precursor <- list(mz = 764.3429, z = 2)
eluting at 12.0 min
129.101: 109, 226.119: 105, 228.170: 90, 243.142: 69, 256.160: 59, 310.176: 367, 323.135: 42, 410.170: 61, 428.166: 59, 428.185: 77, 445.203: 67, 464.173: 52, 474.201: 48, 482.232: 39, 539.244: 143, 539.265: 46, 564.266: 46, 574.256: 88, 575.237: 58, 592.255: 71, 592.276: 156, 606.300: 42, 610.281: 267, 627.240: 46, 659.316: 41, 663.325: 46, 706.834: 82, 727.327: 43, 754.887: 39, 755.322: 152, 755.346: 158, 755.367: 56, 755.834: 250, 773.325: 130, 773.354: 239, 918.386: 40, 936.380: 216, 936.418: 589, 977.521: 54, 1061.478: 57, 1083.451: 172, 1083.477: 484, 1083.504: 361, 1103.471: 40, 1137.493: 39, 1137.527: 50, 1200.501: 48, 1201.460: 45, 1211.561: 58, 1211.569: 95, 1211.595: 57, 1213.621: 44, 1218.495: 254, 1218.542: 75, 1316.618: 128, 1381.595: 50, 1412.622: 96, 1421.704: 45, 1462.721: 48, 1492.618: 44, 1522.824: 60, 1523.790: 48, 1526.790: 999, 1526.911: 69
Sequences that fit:
  DSNKFYYAGGDYK: 99%
Chemical formula: C70H94N16O23 | Precursor mass error: +2.3 ppm | Explained intensity: 51% | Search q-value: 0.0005 | Neutral mass: 1526.671 Da
Fragment assignments:
  129.101 y1-H2O
  310.176 y2
  428.185 b4-NH3
  445.203 b4
  474.201 internal FYY
  482.232 y4
  539.244 y5
  574.256 b5-H2O
  575.237 b5-NH3
  592.276 b5
  606.300 y10(2+)
  610.281 y6
  663.325 y11(2+)
  706.834 y12(2+)
  755.346 b6
  755.834 precursor-NH3(2+)
  773.354 y7
  918.386 b7
  936.418 y8
  1083.477 y9
  1103.471 b10
  1200.501 b11-H2O
  1201.460 b11-NH3
  1211.569 y10
  1218.495 b11
  1381.595 b12
  1412.622 y12

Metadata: Digested with trypsin. Source instrument: Q Exactive HF.